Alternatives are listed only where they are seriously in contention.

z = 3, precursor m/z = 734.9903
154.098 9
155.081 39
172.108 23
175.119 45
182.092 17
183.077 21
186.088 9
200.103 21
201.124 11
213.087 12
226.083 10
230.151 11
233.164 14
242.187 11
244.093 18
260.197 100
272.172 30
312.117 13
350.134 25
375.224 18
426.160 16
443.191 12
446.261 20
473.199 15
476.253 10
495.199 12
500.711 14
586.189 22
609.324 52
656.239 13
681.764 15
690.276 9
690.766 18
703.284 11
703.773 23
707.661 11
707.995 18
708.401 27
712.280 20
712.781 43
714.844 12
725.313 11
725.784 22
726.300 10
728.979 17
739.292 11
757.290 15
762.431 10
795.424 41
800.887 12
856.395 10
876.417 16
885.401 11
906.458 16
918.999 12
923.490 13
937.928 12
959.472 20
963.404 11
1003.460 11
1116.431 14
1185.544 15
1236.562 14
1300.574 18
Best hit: QAENC[Carbamidomethyl]ATKDDM[Oxidation]QSVYADIK (almost certain)
Calculated mass: 2201.9569 Da
Intensity explained: 57%
Bonds covered: 14 of 18
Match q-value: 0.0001
Explained peaks:
154.098 9 ?
155.081 39 ?
172.108 23 a(2)
175.119 45 ?
182.092 17 b(2)-H2O
183.077 21 b(2)-NH3
186.088 9 ?
200.103 21 b(2)
201.124 11 ?
213.087 12 ?
226.083 10 int. EN-H2O
230.151 11 int. TK
233.164 14 ?
242.187 11 y(2)-H2O
244.093 18 int. EN
260.197 100 y(2)
272.172 30 ?
312.117 13 b(3)-NH3
350.134 25 int. YAD
375.224 18 y(3)
426.160 16 b(4)-NH3
443.191 12 b(4)
446.261 20 y(4)
473.199 15 ?
476.253 10 ?
495.199 12 ?
500.711 14 b(9)-H2O(2+)
586.189 22 b(5)-NH3
609.324 52 y(5)
656.239 13 b(6)-H2O
681.764 15 ?
690.276 9 ?
690.766 18 ?
703.284 11 ?
703.773 23 ?
707.661 11 ?
707.995 18 ?
708.401 27 y(6)
712.280 20 ?
712.781 43 ?
714.844 12 y(12)(2+)
725.313 11 ?
725.784 22 ?
726.300 10 ?
728.979 17 prec-H2O(3+)
739.292 11 b(13)-H2O(2+)
757.290 15 b(7)-H2O
762.431 10 ?
795.424 41 y(7)
800.887 12 y(14)(2+)
856.395 10 ?
876.417 16 ?
885.401 11 b(8)-H2O
906.458 16 y(8)-NH3
918.999 12 ?
923.490 13 y(8)
937.928 12 y(16)(2+)
959.472 20 ?
963.404 11 b(17)-H2O(2+)
1003.460 11 ?
1116.431 14 b(10)-NH3
1185.544 15 y(10)
1236.562 14 ?
1300.574 18 y(11)

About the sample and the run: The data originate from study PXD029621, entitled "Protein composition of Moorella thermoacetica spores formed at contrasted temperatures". Organism of origin: Moorella thermoacetica ATCC 39073. Sample details: strain: ATCC 39073; material: spores; treatment: sporulation at 55 °C; medium: meat liver agar; extract: total spore protein extract. Proteolysis was carried out with trypsin. The measurements used Exactive Plus as the mass spectrometer and HCD for fragmentation.